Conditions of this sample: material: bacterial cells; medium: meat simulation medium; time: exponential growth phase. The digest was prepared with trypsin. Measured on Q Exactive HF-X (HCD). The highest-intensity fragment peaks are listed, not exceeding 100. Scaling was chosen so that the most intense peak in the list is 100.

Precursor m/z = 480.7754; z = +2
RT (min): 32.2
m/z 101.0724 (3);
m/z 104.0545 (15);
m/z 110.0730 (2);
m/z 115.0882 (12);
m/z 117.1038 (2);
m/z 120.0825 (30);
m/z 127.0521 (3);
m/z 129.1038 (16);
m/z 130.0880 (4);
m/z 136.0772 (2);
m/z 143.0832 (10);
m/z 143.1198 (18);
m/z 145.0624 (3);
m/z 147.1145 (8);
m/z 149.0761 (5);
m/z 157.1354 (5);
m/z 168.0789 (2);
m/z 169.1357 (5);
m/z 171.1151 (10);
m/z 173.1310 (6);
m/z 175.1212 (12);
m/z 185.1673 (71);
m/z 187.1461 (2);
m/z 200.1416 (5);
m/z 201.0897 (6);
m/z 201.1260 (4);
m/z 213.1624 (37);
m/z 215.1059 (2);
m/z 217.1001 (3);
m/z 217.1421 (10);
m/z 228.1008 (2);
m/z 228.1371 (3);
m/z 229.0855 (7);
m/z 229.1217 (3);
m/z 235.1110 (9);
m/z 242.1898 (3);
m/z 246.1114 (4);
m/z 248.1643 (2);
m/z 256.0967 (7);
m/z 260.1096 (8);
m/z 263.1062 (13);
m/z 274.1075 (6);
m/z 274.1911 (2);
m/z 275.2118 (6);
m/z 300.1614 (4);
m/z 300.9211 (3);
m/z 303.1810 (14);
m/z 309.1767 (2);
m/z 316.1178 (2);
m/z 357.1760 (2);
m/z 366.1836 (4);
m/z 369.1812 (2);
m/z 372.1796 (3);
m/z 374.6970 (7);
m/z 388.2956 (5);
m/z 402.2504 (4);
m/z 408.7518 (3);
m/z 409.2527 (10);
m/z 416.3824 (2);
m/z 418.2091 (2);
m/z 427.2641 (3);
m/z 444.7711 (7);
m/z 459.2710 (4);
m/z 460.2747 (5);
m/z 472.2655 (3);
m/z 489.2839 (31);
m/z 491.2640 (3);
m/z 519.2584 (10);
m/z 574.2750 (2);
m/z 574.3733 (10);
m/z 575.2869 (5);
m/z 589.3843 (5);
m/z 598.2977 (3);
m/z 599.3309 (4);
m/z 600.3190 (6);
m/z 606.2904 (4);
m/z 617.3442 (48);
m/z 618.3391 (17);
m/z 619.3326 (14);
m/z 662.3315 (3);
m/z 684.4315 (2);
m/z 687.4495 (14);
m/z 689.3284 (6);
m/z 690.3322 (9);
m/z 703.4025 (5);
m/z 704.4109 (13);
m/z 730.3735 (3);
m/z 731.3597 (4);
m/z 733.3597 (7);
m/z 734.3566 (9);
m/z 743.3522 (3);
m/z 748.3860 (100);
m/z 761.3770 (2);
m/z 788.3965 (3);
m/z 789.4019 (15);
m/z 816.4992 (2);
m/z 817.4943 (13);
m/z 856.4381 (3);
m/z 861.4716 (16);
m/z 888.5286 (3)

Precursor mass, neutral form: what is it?
The expression (m/z − 1.00728) × 2 evaluates to 959.536 Da.

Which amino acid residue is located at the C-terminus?
The residue is arginine (R).

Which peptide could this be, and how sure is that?
VLMQSQVR (confidence 0.99)

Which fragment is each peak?
101.0724 immonium Q
104.0545 immonium M
175.1212 y1
185.1673 a2
200.1416 QV-CO internal
213.1624 b2
228.1371 QV internal
260.1096 MQ internal
274.1911 y2
309.1767 y5^2
366.1836 y6-NH3^2
374.6970 y6^2
402.2504 y3
472.2655 b4
489.2839 y4
599.3309 y5-H2O
600.3190 y5-NH3
617.3442 y5
730.3735 y6-H2O
731.3597 y6-NH3
748.3860 y6
861.4716 y7

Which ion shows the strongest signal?
The peak at m/z 748.3860 is the ion y6, which here means the last 6 residues (MQSQVR), charge 1+.